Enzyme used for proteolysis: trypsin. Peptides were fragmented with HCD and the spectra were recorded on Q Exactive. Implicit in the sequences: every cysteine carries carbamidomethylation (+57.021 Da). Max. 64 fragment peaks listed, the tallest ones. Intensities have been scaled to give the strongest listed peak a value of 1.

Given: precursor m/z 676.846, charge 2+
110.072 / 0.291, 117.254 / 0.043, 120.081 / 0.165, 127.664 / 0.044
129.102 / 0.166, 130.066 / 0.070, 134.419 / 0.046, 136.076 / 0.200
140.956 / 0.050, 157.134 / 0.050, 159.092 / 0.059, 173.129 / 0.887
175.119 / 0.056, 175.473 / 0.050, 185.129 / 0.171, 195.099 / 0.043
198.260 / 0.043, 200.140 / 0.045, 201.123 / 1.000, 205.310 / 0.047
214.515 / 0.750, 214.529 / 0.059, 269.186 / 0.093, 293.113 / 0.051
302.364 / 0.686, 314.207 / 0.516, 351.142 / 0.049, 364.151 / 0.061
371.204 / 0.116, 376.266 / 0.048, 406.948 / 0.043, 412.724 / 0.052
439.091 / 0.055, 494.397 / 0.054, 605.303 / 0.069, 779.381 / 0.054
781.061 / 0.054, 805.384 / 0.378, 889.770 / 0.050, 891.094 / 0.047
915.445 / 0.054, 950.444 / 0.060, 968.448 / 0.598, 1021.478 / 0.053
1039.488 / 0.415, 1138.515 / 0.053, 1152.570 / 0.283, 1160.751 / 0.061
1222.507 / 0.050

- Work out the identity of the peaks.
  m/z 371.204: y3
m/z 605.303: y5
m/z 805.384: y7
m/z 968.448: y8
m/z 1039.488: y9
m/z 1152.570: y10
m/z 201.123: b2
m/z 314.207: b3
m/z 129.102: y1-H2O
m/z 950.444: y8-H2O
m/z 1021.478: y9-H2O
m/z 173.129: a2
m/z 157.134: int LA-CO
m/z 185.129: int LA
m/z 293.113: int YE
m/z 364.151: int AYE
m/z 110.072: H immonium
m/z 120.081: F immonium
m/z 136.076: Y immonium

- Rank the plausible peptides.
  SLLAYEASFHSK (99%)

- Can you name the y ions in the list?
  y3, y5, y7, y8, y9 and y10.

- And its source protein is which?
  Protein HflC (hflC, A0A2S6FBK2), residues 265 to 276; the same sequence is also encoded elsewhere (other genes: 1).